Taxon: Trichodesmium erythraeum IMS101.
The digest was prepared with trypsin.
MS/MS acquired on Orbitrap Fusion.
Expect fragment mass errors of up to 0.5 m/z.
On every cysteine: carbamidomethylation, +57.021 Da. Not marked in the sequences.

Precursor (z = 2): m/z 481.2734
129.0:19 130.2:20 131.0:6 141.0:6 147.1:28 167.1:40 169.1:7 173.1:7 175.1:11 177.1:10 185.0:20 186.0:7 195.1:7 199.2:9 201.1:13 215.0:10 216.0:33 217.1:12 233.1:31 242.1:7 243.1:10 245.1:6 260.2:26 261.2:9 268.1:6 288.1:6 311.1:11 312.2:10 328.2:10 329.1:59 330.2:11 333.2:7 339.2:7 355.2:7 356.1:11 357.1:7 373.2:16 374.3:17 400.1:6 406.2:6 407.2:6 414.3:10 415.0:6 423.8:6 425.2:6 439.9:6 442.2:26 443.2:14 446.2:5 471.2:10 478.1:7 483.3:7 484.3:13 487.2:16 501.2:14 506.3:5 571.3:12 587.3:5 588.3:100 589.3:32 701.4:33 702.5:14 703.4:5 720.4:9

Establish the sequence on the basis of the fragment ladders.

A neutral mass of 960.532 Da follows from the precursor at m/z 481.2734 with charge 2+.

y ladder, starting at 19.018 for water plus a proton, read from the C-terminus:
y1 147.1: +128.1 = K/Q
y2 260.2: +113.1 = L/I
y3 373.2: +113.0 = L/I
y4 501.2: +128.0 = K/Q
y5 588.3: +87.1 = S
y6 701.4: +113.1 = L/I
Gap from the last y ion to MH+: 260.1 = a mass that would fit E + M, or F + L/I, or L/I + M(+15.99), or P + Y

So far the sequence reads <gap 260.1>LS(K/Q)LL(K/Q), with masses in place of the unread parts. L stands for leucine or isoleucine, which have the same mass.

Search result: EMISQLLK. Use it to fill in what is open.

260.1 = EM (calculated 260.083)
The peptide's calculated mass is 960.531 Da.

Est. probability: 99%
What each peak is: {"y5": 588.3, "y6": 701.4, "a2": 233.1, "y1": 147.1, "y2": 260.2, "b3": 374.3, "y3": 373.2, "y6 M+1": 702.5, "y4": 501.2, "y4-NH3": 484.3, "b5-H2O": 571.3, "b3-H2O": 356.1, "b2-H2O": 243.1, "y3-H2O": 355.2, "y2-H2O": 242.1, "y4-H2O": 483.3}